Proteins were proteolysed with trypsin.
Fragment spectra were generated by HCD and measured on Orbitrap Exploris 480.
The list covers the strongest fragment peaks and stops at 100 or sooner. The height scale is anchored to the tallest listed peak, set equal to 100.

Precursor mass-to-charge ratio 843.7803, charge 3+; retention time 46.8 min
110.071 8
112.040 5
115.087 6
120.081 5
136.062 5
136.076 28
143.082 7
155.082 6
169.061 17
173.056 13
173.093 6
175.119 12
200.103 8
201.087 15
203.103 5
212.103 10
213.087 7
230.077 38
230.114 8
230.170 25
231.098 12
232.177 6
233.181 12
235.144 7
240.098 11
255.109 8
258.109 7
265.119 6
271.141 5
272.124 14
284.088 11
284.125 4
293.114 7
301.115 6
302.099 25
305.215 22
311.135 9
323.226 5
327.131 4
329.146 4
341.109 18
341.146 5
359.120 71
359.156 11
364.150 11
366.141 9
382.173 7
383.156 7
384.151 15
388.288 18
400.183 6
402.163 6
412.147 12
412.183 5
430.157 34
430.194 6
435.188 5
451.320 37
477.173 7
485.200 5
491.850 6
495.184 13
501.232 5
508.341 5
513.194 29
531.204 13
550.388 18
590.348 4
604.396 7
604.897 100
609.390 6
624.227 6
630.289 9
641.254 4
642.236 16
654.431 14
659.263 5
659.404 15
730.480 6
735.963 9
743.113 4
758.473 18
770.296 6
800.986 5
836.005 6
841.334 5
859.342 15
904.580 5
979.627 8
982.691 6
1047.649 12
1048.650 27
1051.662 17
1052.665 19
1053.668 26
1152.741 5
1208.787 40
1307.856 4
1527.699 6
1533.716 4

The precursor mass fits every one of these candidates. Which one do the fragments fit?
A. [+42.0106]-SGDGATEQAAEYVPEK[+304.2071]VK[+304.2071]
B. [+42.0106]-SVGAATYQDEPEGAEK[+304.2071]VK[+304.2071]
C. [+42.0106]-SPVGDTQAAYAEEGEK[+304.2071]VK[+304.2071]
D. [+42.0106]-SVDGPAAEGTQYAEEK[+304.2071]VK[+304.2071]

[+42.0106]-SGDGATEQAAEYVPEK[+304.2071]VK[+304.2071], candidate A. Match counts for b and y ions: 15 for A, 4 for B, 4 for C and 4 for D.

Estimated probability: 99%
Identified fragments: [(115.087, "int. AA-CO"), (136.076, "Imm-Y"), (143.082, "int. AA"), (155.082, "int. AT-H2O"), (169.061, "b2-H2O"), (173.056, "int. GD"), (173.093, "int. AT"), (200.103, "int. QA"), (201.087, "int. AE"), (203.103, "int. TE-CO"), (212.103, "int. GAT-H2O"), (213.087, "int. TE-H2O"), (230.077, "int. GDG"), (230.114, "int. GAT"), (231.098, "int. TE"), (240.098, "int. EQ-H2O"), (258.109, "int. EQ"), (265.119, "int. EY-CO"), (271.141, "int. QAA"), (272.124, "int. AAE"), (284.088, "b3-H2O"), (293.114, "int. EY"), (301.115, "int. GDGA"), (302.099, "b3"), (305.215, "whole tag"), (311.135, "int. EQA-H2O"), (329.146, "int. EQA"), (341.109, "b4-H2O"), (341.146, "int. TEQ-H2O"), (359.120, "b4"), (359.156, "int. TEQ"), (364.150, "int. AEY"), (400.183, "int. EQAA"), (402.163, "a5"), (412.147, "b5-H2O"), (430.157, "b5"), (430.194, "int. ATEQ"), (435.188, "int. AAEY"), (451.320, "y1"), (491.850, "y3^2"), (513.194, "b6-H2O"), (531.204, "b6"), (550.388, "y2"), (604.897, "y5^2"), (642.236, "b7-H2O"), (654.431, "y6^2"), (659.404, "int. PEK[+304.2071]"), (735.963, "y7^2"), (758.473, "int. VPEK[+304.2071]"), (770.296, "b8-H2O"), (836.005, "y9^2"), (841.334, "b9-H2O"), (859.342, "b9"), (982.691, "y3"), (1208.787, "y5"), (1307.856, "y6")]